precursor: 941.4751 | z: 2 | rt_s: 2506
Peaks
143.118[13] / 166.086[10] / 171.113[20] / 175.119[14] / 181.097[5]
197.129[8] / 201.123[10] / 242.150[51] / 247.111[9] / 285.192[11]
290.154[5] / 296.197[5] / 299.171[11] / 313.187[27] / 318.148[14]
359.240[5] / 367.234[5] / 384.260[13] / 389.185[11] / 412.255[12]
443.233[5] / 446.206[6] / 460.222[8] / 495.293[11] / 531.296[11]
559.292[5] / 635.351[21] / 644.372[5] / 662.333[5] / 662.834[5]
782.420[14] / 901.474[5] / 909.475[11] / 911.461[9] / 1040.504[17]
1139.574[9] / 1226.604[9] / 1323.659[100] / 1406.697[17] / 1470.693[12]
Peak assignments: 175.119: y1; 635.351: y5; 782.420: y6; 911.461: y7; 1040.504: y8; 1139.574: y9; 1226.604: y10; 1323.659: y11; 662.333: y11 2+; 1470.693: y12; 171.113: b2; 242.150: b3; 313.187: b4; 412.255: b5; 559.292: b6; 1406.697: y12-CH4SO; 495.293: b6-CH4SO; 143.118: a2; 285.192: a4; 384.260: a5; 531.296: a6; 909.475: precursor-CH4SO 2+; 201.123: TV internal; 247.111: VM[Oxidation] internal; 318.148: AVM[Oxidation] internal; 389.185: AAVM[Oxidation] internal; 662.834: y11 2+ isotope
Assignment: GIAAVM[Oxidation]PSVEEFPYTVR
Confidence: confident, 99%
Mods: oxidation on M6
Theoretical neutral mass: 1880.9342 Da
Intensity explained: 85%
Bonds covered: 12 of 16
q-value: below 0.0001

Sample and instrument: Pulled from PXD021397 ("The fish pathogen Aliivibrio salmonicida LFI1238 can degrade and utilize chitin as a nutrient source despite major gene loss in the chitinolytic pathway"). Sample from Aliivibrio salmonicida LFI1238. Conditions of this sample: strain: LFI1238; medium: minimal medium with 1% beta-chitin as sole carbon source; time: mid-exponential phase. Enzymatic digestion was performed using trypsin. Run on Q Exactive, fragmented with HCD.